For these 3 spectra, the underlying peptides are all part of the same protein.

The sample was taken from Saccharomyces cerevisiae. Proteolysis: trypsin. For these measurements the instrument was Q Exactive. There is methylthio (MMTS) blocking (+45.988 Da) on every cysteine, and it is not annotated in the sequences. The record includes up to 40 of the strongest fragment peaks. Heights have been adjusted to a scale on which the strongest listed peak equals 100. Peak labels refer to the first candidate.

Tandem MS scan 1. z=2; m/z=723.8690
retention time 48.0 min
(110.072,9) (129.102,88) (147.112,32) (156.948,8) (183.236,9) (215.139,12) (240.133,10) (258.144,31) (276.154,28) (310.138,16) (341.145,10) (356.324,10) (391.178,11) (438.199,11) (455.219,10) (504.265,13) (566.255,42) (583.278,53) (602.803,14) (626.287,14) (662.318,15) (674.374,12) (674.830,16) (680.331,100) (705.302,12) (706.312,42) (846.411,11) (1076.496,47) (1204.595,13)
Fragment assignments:
129.102  y1-H2O
147.112  y1
215.139  a2
258.144  y2-H2O
276.154  y2
391.178  y3
504.265  y4
602.803  y10++
846.411  y7
1076.496  y9
1204.595  y10
Hits: {"IEKTENEVLDEK": "near certain, 99%"}

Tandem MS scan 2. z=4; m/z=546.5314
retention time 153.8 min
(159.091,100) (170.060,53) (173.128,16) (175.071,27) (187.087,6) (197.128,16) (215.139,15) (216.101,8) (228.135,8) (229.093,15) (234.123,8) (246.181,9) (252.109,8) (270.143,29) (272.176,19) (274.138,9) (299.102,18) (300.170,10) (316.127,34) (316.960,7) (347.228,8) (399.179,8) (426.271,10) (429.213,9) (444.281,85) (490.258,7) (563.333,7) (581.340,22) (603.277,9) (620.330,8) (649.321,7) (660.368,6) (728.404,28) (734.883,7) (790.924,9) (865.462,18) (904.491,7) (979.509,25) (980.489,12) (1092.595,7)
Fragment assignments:
159.091  imm(W)
175.071  b2
228.135  IN internal
229.093  NN internal
246.181  y2
252.109  NH internal
270.143  b3-H2O
272.176  LW-CO internal
300.170  LW internal
316.127  WE internal
347.228  y3
399.179  NHF internal
426.271  y4-H2O
429.213  LWE internal
444.281  y4
490.258  y8++
563.333  y5-H2O
581.340  y5
603.277  b5
620.330  y10++
728.404  y6
790.924  y13++
865.462  y7
979.509  y8
1092.595  y9
Hits: {"SSLWEINNFINHFHPTVK": "near certain, 99%"}

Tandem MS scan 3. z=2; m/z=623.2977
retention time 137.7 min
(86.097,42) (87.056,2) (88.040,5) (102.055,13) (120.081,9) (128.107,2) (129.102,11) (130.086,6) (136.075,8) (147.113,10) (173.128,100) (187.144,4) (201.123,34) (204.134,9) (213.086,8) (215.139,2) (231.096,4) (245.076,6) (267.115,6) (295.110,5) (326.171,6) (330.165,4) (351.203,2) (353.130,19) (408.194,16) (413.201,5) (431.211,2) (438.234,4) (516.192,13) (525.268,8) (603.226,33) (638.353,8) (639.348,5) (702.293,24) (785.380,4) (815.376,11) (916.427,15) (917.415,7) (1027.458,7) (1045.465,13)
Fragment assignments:
86.097  imm(L/I)
102.055  imm(E)
129.102  y1-H2O
130.086  y1-NH3
136.075  imm(Y)
147.113  y1
173.128  a2
187.144  TL-CO internal
201.123  b2
204.134  y2
213.086  ET-H2O internal
215.139  TL internal
231.096  ET internal
330.165  b3
353.130  y3
408.194  y7++
413.201  b4-H2O
431.211  b4
516.192  y4
603.226  y5
702.293  y6
815.376  y7
916.427  y8
1027.458  y9-H2O
1045.465  y9
Hits: {"SLETLVSYCGK": "near certain, 99%"}

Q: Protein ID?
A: Ribosome biogenesis protein MAK21 (MAK21, Q12176).

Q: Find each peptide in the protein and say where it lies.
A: SLETLVSYCGK (304-314), IEKTENEVLDEK (541-552), SSLWEINNFINHFHPTVK (741-758).

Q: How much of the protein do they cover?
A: 41/1025 residues (4%).